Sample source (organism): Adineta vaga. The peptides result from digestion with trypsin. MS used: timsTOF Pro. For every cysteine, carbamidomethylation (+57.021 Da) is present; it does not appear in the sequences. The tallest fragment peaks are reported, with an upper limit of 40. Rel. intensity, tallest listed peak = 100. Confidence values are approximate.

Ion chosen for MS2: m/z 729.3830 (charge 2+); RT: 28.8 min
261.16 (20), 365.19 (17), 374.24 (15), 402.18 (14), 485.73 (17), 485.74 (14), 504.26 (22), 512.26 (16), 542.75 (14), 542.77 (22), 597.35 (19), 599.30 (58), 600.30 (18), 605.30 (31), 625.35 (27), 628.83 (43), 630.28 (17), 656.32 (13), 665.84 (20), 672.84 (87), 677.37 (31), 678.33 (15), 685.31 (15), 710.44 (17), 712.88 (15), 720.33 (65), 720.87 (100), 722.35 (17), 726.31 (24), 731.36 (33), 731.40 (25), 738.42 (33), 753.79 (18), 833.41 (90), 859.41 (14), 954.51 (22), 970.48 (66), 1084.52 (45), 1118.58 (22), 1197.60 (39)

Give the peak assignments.
mz,ion
504.26,y4
605.30,y5 +T
720.33,y6 +D
833.41,y7 +I
970.48,y8 +H
485.74,y8++
1084.52,y9 +N
542.77,y9++
1197.60,y10 +I
599.30,y10++
672.84,y11++ +F
261.16,b2 +IF
374.24,b3 +I
625.35,b5 +NH
738.42,b6 +I
954.51,b8 +DT
656.32,b11++ +YHG
597.35,a5
710.44,a6
720.87,precursor-NH3++
365.19,internal INH
402.18,internal TYH

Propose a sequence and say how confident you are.
IFINHIDTYHGK, 99%

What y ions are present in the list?
y4, y5, y6, y7, y8, y9, y10 and y11.

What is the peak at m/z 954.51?
It is b8 at m/z 954.51: the first 8 residues (IFINHIDT), charge 1+.